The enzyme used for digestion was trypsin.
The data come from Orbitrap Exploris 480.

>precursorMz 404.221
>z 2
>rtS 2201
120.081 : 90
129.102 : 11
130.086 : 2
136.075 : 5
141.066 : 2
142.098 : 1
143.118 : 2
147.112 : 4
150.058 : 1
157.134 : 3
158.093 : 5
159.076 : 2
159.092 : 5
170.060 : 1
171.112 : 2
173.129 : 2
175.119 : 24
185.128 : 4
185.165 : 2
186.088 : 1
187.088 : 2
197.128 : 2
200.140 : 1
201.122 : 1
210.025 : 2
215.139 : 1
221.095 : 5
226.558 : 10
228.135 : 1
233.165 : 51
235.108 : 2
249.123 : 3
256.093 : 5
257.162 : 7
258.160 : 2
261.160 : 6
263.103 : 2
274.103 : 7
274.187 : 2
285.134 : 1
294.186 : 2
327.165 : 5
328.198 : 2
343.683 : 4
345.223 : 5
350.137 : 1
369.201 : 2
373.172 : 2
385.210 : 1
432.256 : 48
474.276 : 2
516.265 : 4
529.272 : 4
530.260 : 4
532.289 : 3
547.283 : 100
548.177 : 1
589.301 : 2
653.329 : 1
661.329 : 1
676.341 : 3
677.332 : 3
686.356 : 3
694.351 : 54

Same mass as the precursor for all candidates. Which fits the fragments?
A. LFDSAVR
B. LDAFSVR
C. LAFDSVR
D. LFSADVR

Option A. The number of matched b and y ions is 7 for A, 3 for B, 4 for C and 5 for D.

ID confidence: confident
Annotated peaks:
immonium F: 120.081
internal SA-H2O: 141.066
internal AV-CO: 143.118
y(1)-NH3: 158.093
internal SA: 159.076
internal AV: 171.112
y(1): 175.119
a(2): 233.165
internal FD-CO: 235.108
internal DSA-H2O: 256.093
y(2)-NH3: 257.162
b(2): 261.160
internal FD: 263.103
internal DSA: 274.103
y(2): 274.187
y(3)-NH3: 328.198
y(3): 345.223
internal DSAV: 373.172
y(4): 432.256
y(5)-H2O: 529.272
y(5)-NH3: 530.260
y(5): 547.283
y(6)-H2O: 676.341
y(6): 694.351